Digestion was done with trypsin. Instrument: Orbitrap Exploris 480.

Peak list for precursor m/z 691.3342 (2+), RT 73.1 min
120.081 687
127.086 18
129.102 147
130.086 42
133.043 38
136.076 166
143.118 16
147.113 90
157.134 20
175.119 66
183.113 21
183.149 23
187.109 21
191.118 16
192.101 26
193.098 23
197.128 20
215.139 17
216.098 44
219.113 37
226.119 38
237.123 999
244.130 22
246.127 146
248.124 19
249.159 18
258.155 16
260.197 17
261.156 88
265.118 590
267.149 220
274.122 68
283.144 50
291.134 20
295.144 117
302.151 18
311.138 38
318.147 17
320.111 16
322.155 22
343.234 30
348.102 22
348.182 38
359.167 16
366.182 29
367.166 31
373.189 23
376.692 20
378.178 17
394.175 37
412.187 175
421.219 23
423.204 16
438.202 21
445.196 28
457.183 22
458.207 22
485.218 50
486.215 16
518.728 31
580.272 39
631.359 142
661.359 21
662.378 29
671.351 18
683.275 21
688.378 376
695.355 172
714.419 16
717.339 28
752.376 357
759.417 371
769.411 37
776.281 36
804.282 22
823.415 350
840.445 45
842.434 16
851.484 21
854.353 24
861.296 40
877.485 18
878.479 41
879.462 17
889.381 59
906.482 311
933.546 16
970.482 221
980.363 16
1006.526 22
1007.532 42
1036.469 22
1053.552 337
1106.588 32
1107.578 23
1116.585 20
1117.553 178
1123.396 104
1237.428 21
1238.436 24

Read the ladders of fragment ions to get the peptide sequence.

The precursor ion at m/z 691.3342 carries charge 2+, so its neutral mass is 1380.654 Da.

y series, read from the C-terminus, beginning at water plus a proton (19.018):
y1 175.119: +156.101 = R
y2 322.155: +147.036 = M(+15.99)
y3 485.218: +163.063 = Y
y5 695.355: +210.137 = a gap consistent with L/I + P
y6 752.376: +57.021 = G
y7 823.415: +71.039 = A
y8 970.482: +147.067 = F
y9 1117.553: +147.071 = F
Intact peptide (MH+) less the final y ion: 264.11 = a gap consistent with T + Y

b series | from N-terminus | start H+ (1.007):
b2 265.118: +264.111 = a gap consistent with T + Y
b3 412.187: +147.069 = F

What the steps support is [264.111]FFAG[210.137]YM[+15.9949]R; they leave the rest open.

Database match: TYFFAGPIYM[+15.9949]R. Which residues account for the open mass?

264.111 Da is TY, whose residues add up to 264.111.
210.137 Da is PI, whose residues add up to 210.137.
Peptide mass: 1380.654 Da (calculated).

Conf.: almost certain, 99%
Peak labels: [(175.119, "y1+"), (322.155, "y2+"), (485.218, "y3+"), (695.355, "y5+"), (348.182, "y5++"), (752.376, "y6+"), (376.692, "y6++"), (823.415, "y7+"), (970.482, "y8+"), (1117.553, "y9+"), (265.118, "b2+"), (412.187, "b3+"), (258.155, "y2-CH4SO+"), (421.219, "y3-CH4SO+"), (631.359, "y5-CH4SO+"), (688.378, "y6-CH4SO+"), (759.417, "y7-CH4SO+"), (906.482, "y8-CH4SO+"), (1053.552, "y9-CH4SO+"), (394.175, "b3-H2O+"), (237.123, "a2+"), (191.118, "int. FA-CO"), (219.113, "int. FA"), (226.119, "int. AGP"), (267.149, "int. FF-CO"), (283.144, "int. YF-CO"), (295.144, "int. FF"), (311.138, "int. YF"), (366.182, "int. FFA"), (373.189, "int. FAGP"), (423.204, "int. FFAG"), (458.207, "int. YFF"), (120.081, "immonium F"), (136.076, "immonium Y")]